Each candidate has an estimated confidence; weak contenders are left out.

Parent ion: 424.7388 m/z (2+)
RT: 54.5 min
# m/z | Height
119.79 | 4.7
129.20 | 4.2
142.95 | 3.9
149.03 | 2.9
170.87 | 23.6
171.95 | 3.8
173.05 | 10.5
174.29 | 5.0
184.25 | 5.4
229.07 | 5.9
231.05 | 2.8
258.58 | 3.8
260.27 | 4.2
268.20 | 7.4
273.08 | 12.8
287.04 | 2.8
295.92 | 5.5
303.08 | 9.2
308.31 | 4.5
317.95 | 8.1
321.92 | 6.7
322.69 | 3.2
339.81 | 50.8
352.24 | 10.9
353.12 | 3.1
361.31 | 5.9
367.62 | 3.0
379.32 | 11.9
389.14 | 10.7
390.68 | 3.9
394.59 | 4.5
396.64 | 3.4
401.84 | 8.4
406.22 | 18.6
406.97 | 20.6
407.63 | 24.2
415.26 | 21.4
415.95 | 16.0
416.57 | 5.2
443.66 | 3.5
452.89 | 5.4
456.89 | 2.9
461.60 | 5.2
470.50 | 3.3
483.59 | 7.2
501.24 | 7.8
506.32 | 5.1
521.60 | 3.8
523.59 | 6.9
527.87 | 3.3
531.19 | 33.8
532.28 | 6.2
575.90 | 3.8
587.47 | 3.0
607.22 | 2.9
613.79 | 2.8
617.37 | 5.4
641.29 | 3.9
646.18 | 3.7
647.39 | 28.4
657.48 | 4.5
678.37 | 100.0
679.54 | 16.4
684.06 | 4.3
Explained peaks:
| m/z | ion |
|---|---|
| 531.19 | y4 |
| 678.37 | y5 |
| 339.81 | y5(2+) |
| 389.14 | y6(2+) |
| 170.87 | b2 |
| 317.95 | b3 |
| 415.26 | b4 |
| 303.08 | y2-18 |
| 142.95 | a2 |
| 532.28 | y4+i |
| 679.54 | y5+i |
Best match: AVFPLC[+71.0371]K (95%)
Monoisotopic mass: 847.4626 Da | Precursor mass error: +0.5 ppm | Share of listed intensity explained: 45% | Bonds covered: 4 of 6 | From protein: Methyltetrahydrofolate cobalamin methyltransferase (CPZ25_011950, A0A4P9C8U9) | Measured neutral mass: 847.463 Da | Order not fixed by the main ion series: L5-K7

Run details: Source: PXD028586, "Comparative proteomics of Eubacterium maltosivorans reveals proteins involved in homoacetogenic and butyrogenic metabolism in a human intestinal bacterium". The sample material stems from Eubacterium maltosivorans. Cells harvested at late exponential phase; in-stage-tip preparation with DTT reduction, acrylamide alkylation, on-tip trypsin digestion on C18 membranes; nanoLC-MS/MS on an LTQ-Orbitrap XL. Recorded for this sample: material: cells; time: late exponential phase. Enzyme: trypsin. Fragmentation was carried out by CID. Expect fragment mass errors of up to 0.5 m/z.